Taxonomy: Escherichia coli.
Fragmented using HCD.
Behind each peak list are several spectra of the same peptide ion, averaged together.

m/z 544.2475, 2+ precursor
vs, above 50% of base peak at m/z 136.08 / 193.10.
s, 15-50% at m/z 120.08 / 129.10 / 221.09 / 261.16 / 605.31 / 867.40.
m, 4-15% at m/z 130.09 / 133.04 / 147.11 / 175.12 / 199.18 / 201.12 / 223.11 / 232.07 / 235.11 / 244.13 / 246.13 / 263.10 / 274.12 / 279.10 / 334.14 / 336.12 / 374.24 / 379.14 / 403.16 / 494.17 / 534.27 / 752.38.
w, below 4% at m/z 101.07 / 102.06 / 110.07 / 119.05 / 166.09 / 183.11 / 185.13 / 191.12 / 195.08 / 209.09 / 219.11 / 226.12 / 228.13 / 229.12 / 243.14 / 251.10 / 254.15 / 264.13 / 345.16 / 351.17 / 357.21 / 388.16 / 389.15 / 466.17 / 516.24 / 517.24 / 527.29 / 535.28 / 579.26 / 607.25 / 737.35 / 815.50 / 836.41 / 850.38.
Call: GYDFAC[+57.0215]LNK
Assignment confidence: confident
Modifications: carbamidomethylation on C6
Intensity explained: 84%
Bond coverage: 7 of 8
Source protein: Tyrosine--tRNA ligase (tyrS, P0AGJ9)
Protein's organism: Escherichia coli
Stretches of unproven order: G1-Y2
Fragment assignments:
147.11	y1
261.16	y2
374.24	y3
534.27	y4
605.31	y5
752.38	y6
867.40	y7
221.09	b2
336.12	b3
129.10	y1-H2O
130.09	y1-NH3
243.14	y2-H2O
244.13	y2-NH3
357.21	y3-NH3
517.24	y4-NH3
850.38	y7-NH3
193.10	a2
191.12	int. FA-CO
219.11	int. FA
228.13	int. LN
232.07	int. AC[+57.0215]
235.11	int. DF-CO
246.13	int. C[+57.0215]L-CO
251.10	int. YD-CO
263.10	int. DF
274.12	int. C[+57.0215]L
279.10	int. YD
334.14	int. DFA
345.16	int. AC[+57.0215]L
379.14	int. FAC[+57.0215]
388.16	int. C[+57.0215]LN
494.17	int. DFAC[+57.0215]
120.08	Imm-F
133.04	Imm-C(cam)
136.08	Imm-Y
535.28	y4 M+1